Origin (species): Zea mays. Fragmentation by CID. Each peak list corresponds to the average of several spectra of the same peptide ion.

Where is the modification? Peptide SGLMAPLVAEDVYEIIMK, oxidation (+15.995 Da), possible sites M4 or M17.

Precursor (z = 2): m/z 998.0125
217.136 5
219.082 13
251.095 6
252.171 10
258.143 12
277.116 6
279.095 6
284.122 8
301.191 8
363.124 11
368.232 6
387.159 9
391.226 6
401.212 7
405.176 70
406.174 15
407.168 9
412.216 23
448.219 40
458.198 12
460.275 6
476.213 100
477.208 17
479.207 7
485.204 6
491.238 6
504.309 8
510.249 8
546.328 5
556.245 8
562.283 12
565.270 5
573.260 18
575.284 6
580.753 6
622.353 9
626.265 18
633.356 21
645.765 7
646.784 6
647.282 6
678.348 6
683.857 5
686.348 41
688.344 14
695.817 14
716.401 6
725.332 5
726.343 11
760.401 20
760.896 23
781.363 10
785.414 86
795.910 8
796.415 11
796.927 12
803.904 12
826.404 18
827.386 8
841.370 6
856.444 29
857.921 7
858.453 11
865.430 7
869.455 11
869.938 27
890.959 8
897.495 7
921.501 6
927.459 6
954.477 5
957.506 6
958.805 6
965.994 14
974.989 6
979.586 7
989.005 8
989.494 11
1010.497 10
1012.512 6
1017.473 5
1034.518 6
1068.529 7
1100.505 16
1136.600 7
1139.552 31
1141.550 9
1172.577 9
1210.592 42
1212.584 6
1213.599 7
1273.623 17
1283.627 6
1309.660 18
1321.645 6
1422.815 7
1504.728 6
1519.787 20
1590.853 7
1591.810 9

It is M4, and not M17, that fits b4 at 405.176, b5 at 476.213 and b8 at 785.414. The residue carrying it is M4: SGLM[Oxidation]APLVAEDVYEIIMK.

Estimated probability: 0.99
Annotation:
m/z 219.082: internal M[Oxidation]A
m/z 258.143: b3
m/z 387.159: b4-H2O
m/z 391.226: y3
m/z 405.176: b4
m/z 406.174: b4 isotope
m/z 412.216: b5-CH4SO
m/z 448.219: a5
m/z 458.198: b5-H2O
m/z 476.213: b5
m/z 477.208: b5 isotope
m/z 504.309: y4
m/z 573.260: b6
m/z 622.353: b7-CH4SO
m/z 633.356: y5
m/z 686.348: b7
m/z 760.401: y13²⁺
m/z 760.896: y13²⁺ isotope
m/z 785.414: b8
m/z 795.910: y14²⁺
m/z 796.415: y6
m/z 856.444: b9
m/z 869.455: y15²⁺
m/z 921.501: b10-CH4SO
m/z 954.477: y17²⁺
m/z 965.994: precursor-CH4SO²⁺
m/z 989.005: precursor-H2O²⁺
m/z 989.494: precursor-NH3²⁺
m/z 1010.497: y8
m/z 1100.505: b11
m/z 1139.552: y9
m/z 1210.592: y10
m/z 1309.660: y11
m/z 1519.787: y13
m/z 1590.853: y14